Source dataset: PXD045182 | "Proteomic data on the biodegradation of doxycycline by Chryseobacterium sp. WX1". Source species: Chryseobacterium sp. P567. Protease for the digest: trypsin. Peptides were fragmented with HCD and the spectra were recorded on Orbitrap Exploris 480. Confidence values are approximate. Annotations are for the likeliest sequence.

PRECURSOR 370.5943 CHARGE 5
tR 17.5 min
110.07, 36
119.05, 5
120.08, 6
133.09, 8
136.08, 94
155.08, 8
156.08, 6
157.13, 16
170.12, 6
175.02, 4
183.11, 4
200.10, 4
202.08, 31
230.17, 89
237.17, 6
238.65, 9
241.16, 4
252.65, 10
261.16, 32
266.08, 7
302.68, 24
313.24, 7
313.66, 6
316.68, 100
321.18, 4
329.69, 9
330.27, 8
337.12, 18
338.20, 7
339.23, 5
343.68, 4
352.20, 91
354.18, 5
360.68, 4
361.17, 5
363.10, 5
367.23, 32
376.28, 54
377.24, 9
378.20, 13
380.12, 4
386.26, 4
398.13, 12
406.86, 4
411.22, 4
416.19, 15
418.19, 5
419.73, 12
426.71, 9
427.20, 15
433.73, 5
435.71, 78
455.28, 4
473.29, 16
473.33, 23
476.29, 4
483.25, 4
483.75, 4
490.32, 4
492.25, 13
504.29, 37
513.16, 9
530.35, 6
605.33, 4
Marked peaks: 376.28 (y1); 490.32 (y2); 435.71 (y5^2); 492.25 (y6^2); 367.23 (b1); 504.29 (b2); 252.65 (b2^2); 316.68 (b3^2); 352.20 (b4^2); 433.73 (b5^2); 416.19 (b8^3); 473.29 (y2-NH3); 426.71 (y5-H2O^2); 427.20 (y5-NH3^2); 483.25 (y6-H2O^2); 343.68 (b4-NH3^2); 339.23 (a1); 476.29 (a2); 200.10 (int. QA); 110.07 (immonium H); 136.08 (immonium Y); 230.17 (cleaved tag); 483.75 (y6-H2O^2+i)
Call: [TMT6plex]-HHQAYIDNLNK[TMT6plex] and a calcium ion in place of two protons (+37.947 Da), position not fixed by the fragments (good, 90%)
Measured neutral mass: 1847.935 Da